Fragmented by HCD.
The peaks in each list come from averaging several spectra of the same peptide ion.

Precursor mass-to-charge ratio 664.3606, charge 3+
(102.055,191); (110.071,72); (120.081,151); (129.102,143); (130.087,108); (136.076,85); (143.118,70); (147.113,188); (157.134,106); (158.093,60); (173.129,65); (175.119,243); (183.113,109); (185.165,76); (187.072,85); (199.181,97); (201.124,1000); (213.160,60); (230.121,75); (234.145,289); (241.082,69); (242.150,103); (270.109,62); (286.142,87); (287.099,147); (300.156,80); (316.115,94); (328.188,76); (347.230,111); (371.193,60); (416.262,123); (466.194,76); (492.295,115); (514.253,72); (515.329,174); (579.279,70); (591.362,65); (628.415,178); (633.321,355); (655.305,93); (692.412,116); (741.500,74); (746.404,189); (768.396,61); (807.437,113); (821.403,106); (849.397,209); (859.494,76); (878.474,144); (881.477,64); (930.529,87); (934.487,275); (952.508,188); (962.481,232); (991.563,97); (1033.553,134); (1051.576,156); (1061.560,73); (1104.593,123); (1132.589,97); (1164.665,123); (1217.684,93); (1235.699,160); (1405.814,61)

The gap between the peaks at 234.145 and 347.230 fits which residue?
The gap equals 113.085 and corresponds to leucine or isoleucine (L/I), which has a residue mass of 113.084.

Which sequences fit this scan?
* VEVEEGLALVALIGNDLSK with a sodium ion in place of a proton (+21.982 Da) (unlocalised) (99%)

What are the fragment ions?
y1 = 147.113 | y2 = 234.145 | y3 = 347.230 | y6 = 633.321 | y7 = 746.404 | y8 = 859.494 | y9 = 930.529 | y14++ = 692.412 | b3 = 328.188 | b8 = 849.397 | b9 = 962.481 | b10 = 1061.560 | b11 = 1132.589 | y1-H2O = 129.102 | y1-NH3 = 130.087 | a2 = 201.124 | a8 = 821.403 | a9 = 934.487 | a10 = 1033.553 | a11 = 1104.593 | internal-GLA = 242.150 | internal-GND = 287.099 | imm. E = 102.055

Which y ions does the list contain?
y1, y2, y3, y6, y7, y8, y9 and y14.

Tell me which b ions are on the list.
b3, b8, b9, b10 and b11.

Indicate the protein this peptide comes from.
Lysine-sensitive aspartokinase 3 (lysC, P08660), residues 380 to 398.

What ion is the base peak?
At m/z 201.124 the ion is a2, which denotes the first 2 residues (VE), charge 1+, minus CO.